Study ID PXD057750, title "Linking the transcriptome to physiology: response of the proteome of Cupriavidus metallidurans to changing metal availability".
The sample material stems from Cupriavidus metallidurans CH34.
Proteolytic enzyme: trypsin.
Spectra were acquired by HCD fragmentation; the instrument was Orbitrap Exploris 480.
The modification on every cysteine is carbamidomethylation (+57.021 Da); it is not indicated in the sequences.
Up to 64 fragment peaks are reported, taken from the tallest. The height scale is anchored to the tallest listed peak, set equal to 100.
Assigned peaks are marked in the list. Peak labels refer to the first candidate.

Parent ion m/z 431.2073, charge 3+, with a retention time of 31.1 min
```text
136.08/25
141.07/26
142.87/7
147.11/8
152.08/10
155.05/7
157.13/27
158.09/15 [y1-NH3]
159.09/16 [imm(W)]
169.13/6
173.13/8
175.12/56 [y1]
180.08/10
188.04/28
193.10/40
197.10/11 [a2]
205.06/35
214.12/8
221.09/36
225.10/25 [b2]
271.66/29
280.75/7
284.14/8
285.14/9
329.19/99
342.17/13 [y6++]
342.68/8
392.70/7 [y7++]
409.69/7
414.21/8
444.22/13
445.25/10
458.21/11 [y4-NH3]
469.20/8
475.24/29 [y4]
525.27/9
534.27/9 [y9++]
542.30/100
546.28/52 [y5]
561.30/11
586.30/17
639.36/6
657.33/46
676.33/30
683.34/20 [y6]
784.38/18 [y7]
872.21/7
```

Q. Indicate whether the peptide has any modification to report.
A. Negative.

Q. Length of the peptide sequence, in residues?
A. Residues: 11.

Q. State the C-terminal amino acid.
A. Arginine (R)

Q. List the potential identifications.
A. HSPWTHAGGWR (almost certain, 99%)

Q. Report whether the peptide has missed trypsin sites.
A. None present.

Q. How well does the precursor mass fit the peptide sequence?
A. The calculated m/z comes out at 431.2075, for an error of -0.4 ppm.

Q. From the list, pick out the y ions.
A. y1, y4, y5, y6, y7 and y9.

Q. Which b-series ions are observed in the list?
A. b2.